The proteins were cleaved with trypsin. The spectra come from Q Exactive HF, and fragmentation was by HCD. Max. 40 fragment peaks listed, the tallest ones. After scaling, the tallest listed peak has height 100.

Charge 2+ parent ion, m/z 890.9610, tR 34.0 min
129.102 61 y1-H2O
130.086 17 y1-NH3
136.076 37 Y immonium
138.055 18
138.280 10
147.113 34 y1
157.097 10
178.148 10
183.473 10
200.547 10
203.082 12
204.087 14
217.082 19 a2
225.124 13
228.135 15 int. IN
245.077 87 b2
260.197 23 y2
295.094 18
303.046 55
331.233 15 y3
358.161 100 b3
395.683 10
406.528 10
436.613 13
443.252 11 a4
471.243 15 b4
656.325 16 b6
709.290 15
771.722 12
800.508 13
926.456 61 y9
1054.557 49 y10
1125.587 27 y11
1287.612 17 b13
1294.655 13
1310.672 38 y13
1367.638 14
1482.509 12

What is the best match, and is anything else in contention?
1. DELINAAKGSSNSYAIK, probability 99%

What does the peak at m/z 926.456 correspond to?
Ion y9 is the peak at m/z 926.456: the last 9 residues (GSSNSYAIK), charge 1+.

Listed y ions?
y1, y2, y3, y9, y10, y11 and y13.

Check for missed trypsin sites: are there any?
Yes, 1: after K8.

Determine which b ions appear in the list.
b2, b3, b4, b6 and b13.